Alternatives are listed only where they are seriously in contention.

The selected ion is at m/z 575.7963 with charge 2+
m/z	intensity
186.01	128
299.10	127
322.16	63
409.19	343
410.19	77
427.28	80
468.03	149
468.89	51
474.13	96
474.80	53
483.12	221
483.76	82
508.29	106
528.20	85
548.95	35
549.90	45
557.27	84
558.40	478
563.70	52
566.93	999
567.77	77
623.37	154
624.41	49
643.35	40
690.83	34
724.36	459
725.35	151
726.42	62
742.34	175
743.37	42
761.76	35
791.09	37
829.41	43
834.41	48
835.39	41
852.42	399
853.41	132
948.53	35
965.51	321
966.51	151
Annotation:
- 322.16: y2 +FR
- 409.19: y3 +S
- 508.29: y4 +V
- 623.37: y5 +N(+0.98)
- 724.36: y6 +T
- 852.42: y7 +Q
- 965.51: y8 +L
- 483.12: y8(2+)
- 186.01: b2 +GQ
- 299.10: b3 +L
- 427.28: b4 +Q
- 528.20: b5 +T
- 643.35: b6 +N(+0.98)
- 742.34: b7 +V
- 829.41: b8 +S
- 834.41: y7-18
- 566.93: p-18(2+)
- 624.41: y5 isotope
- 743.37: b7 isotope
- 853.41: y7 isotope
- 966.51: y8 isotope
Match: GQLQTN(+0.98)VSFR (very strong)
Precursor error: +0.2 ppm
Matched intensity: 71%
Cleavages seen: 7 of 9
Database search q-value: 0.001
Order not fixed by the main ion series: G1-Q2, F9-R10

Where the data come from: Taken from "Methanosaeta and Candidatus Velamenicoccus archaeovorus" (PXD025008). Sample conditions: run type: fraction series; organism: Methanosaeta and Candidatus Velamenicoccus archaeovorus (enrichment culture); material: cells; medium: methanogenic medium with limonene as carbon source; fraction: gel slice 01. Protease for the digest: trypsin. How were the spectra acquired? On LTQ Orbitrap Velos, using CID. Fragment m/z values are accurate only to about 0.5.